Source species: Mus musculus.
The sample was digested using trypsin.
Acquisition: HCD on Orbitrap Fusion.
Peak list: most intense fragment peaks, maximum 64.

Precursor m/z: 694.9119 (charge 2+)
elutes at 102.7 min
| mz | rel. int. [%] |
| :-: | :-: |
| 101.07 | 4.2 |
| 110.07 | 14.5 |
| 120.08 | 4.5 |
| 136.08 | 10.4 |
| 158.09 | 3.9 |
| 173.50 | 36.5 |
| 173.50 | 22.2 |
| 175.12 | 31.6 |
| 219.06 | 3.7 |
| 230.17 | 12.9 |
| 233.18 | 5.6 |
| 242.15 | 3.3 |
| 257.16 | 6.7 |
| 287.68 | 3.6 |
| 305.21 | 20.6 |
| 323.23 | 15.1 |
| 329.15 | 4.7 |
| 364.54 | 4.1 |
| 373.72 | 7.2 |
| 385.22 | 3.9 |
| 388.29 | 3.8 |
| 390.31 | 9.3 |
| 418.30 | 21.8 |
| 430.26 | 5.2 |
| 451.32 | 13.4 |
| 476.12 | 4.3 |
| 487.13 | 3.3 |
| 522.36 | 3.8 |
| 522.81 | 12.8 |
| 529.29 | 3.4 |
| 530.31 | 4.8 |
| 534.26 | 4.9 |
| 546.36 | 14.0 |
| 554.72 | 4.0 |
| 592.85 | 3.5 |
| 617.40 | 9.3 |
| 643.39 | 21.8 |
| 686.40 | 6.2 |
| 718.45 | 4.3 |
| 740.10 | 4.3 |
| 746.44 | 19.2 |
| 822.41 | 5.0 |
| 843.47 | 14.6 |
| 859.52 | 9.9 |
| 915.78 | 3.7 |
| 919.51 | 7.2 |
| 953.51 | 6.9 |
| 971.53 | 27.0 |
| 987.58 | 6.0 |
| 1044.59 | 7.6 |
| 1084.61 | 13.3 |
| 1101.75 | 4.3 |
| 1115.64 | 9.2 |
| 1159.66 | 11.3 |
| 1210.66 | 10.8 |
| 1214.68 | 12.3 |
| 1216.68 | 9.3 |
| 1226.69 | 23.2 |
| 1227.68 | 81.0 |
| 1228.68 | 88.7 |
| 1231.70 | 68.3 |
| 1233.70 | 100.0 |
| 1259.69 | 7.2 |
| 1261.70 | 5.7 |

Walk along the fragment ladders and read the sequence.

Precursor: m/z 694.9119; charge: 2+; neutral mass: 1387.809 Da.

y series from the C-terminal end, starting value H2O + H+ (19.018):
y1 175.12: +156.10 = R
y ion 530.31: +355.19 = a stretch of undetermined residues
y ion 643.39: +113.08 = L/I
y ion 843.47: +200.08 = maybe A + E; order not shown
y ion 971.53: +128.06 = Q
What remains between the final y ion and the whole peptide (MH+)? 417.29 = L/I with the terminal +304.21

b series read N-terminus first; origin at a proton (1.007):
b1 418.30: +417.29 = L/I with the terminal +304.21
b2 546.36: +128.06 = Q
b3 617.40: +71.04 = A
b4 746.44: +129.04 = E
b5 859.52: +113.08 = L/I
b6 987.58: +128.06 = Q
b7 1044.59: +57.01 = G
b8 1115.64: +71.05 = A
From: last b ion; to: whole peptide (MH+ - H2O); difference: 255.17 = maybe R + V; order not shown

The complement of y 175.12 lies 99.06 from b 1115.64: V

Peptide matched to the spectrum: [+304.2071]-LQAELQGAVR, computed mass 1387.811 Da. Telling L from I takes more than these masses.

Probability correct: 99%
Explained peaks:
imm(Q) 101.07
y1-17 158.09
y1 175.12
y2-17 257.16
tag ion 305.21
internal QAE 329.15
y4-17 385.22
a1 390.31
b1 418.30
y5 530.31
b2 546.36
b3 617.40
y6 643.39
p-17(2+) 686.40
a4 718.45
b4 746.44
y8 843.47
b5 859.52
y9-18 953.51
y9 971.53
b6 987.58
b7 1044.59
b8 1115.64